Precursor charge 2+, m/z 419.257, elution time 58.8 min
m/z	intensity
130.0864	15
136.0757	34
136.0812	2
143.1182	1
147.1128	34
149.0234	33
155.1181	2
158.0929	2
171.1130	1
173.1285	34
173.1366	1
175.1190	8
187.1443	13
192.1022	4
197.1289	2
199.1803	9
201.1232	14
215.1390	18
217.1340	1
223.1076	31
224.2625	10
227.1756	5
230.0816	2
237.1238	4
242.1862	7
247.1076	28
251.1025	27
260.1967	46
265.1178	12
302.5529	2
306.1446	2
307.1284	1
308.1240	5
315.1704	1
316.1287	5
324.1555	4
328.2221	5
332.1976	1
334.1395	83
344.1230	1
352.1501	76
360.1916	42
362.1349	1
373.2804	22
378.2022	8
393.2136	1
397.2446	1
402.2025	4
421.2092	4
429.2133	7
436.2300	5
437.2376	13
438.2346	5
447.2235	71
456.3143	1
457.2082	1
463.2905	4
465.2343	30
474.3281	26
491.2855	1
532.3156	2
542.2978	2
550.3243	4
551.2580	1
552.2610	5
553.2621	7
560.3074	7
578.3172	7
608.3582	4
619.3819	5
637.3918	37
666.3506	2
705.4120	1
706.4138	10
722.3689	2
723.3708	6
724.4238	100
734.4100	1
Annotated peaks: 147.1128 y1 +K; 260.1967 y2 +I; 373.2804 y3 +L; 474.3281 y4 +T; 637.3918 y5 +Y; 724.4238 y6 +S; 201.1232 b2 +IS; 465.2343 b4 +YT; 578.3172 b5 +L; 130.0864 y1-NH3; 242.1862 y2-H2O; 456.3143 y4-H2O; 619.3819 y5-H2O; 706.4138 y6-H2O; 447.2235 b4-H2O; 560.3074 b5-H2O; 173.1285 a2; 437.2376 a4; 550.3243 a5; 187.1443 int TL-CO; 197.1289 int TL-H2O; 199.1803 int LI-CO; 215.1390 int TL; 223.1076 int SY-CO; 227.1756 int LI; 237.1238 int YT-CO; 247.1076 int YT-H2O; 251.1025 int SY; 265.1178 int YT; 328.2221 int TLI; 334.1395 int SYT-H2O; 352.1501 int SYT; 360.1916 int YTL-H2O; 378.2022 int YTL; 491.2855 int YTLI; 136.0757 imm(Y)
Suggested sequence: ISYTLIK
Estimated confidence: almost certain, 99%
Theoretical neutral mass: 836.5008 Da
Intensity explained: 85%
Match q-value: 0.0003

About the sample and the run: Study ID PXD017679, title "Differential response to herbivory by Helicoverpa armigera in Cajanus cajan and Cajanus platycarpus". Source organism: Cajanus cajan. The proteins had been digested by trypsin. For these measurements the instrument was Q Exactive HF.